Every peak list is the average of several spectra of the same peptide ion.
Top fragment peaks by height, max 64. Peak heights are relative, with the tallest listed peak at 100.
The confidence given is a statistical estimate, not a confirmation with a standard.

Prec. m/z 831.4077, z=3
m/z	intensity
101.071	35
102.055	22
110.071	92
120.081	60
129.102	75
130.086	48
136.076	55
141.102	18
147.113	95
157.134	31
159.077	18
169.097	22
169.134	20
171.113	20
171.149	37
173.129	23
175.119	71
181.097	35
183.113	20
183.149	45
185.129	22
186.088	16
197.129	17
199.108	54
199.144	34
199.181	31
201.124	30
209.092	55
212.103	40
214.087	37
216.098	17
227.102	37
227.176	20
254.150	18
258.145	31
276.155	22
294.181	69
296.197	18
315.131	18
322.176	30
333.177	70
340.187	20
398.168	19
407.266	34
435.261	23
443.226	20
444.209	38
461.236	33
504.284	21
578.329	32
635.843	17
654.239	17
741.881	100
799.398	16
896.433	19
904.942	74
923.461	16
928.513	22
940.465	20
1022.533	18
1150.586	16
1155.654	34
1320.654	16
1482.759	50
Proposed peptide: EPILC(+57.02)APNDPDDARPLSAVQGEK
Estimated confidence: leaning, 75%
Other possibilities: EPIIC(+57.02)APNDPDDARPLSAVQGEK [doubtful, 25%]
Fragment matches (best match): 147.11 -> y1; 276.16 -> y2; 333.18 -> y3; 461.24 -> y4; 928.51 -> y9; 1155.65 -> y11; 578.33 -> y11^2; 635.84 -> y12^2; 1482.76 -> y14; 741.88 -> y14^2; 799.40 -> y15^2; 904.94 -> y17^2; 940.47 -> y18^2; 227.10 -> b2; 340.19 -> b3; 129.10 -> y1-H2O; 130.09 -> y1-NH3; 258.15 -> y2-H2O; 443.23 -> y4-H2O; 444.21 -> y4-NH3; 896.43 -> y17-NH3^2; 209.09 -> b2-H2O; 322.18 -> b3-H2O; 435.26 -> b4-H2O; 102.06 -> a1; 199.11 -> a2; 141.10 -> int AP-CO; 159.08 -> int SA; 169.10 -> int AP; 171.11 -> int AV; 173.13 -> int LS-CO; 183.11 -> int LS-H2O; 186.09 -> int QG; 199.18 -> int IL-CO; 201.12 -> int LS; 212.10 -> int PN; 227.18 -> int IL; 315.13 -> int QGE; 398.17 -> int APND; 654.24 -> int PNDPDD; 101.07 -> immonium Q

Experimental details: The analysed material came from Escherichia coli. For these spectra the fragmentation method was HCD.